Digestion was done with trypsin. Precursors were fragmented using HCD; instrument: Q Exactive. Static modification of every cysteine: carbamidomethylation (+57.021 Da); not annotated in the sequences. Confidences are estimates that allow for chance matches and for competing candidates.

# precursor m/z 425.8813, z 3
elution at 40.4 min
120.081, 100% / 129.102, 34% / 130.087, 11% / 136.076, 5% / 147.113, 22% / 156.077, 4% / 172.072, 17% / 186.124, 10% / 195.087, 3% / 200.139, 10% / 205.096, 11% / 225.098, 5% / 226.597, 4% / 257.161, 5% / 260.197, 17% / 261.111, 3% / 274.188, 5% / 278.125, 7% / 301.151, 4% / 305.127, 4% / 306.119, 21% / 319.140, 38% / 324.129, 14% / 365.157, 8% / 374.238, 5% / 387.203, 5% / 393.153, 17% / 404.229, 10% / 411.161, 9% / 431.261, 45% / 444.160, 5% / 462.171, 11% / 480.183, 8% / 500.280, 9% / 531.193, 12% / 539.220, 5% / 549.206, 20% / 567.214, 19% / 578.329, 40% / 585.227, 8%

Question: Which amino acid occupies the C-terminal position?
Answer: Lysine, i.e. K.

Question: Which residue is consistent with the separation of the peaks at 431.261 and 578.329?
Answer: The distance between the peaks is 147.068, which fits the residue mass of phenylalanine (F), 147.068.

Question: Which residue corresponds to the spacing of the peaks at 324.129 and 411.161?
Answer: The residue mass of serine (S) is 87.032, which matches the gap of 87.032.

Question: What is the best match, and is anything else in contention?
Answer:
#1 EGHSSSLFGNIK: firm, 99%

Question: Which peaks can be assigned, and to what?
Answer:
- 120.081: imm F
- 129.102: y1-H2O
- 130.087: y1-NH3
- 147.113: y1
- 172.072: int GN
- 195.087: int GH
- 205.096: int FG
- 225.098: int HS
- 260.197: y2
- 306.119: b3-H2O
- 319.140: int FGN
- 324.129: b3
- 374.238: y3
- 393.153: b4-H2O
- 411.161: b4
- 431.261: y4
- 480.183: b5-H2O
- 567.214: b6-H2O
- 578.329: y5
- 585.227: b6

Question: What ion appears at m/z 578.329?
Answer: The ion y5 gives the peak at m/z 578.329; it corresponds to the last 5 residues (FGNIK), charge 1+.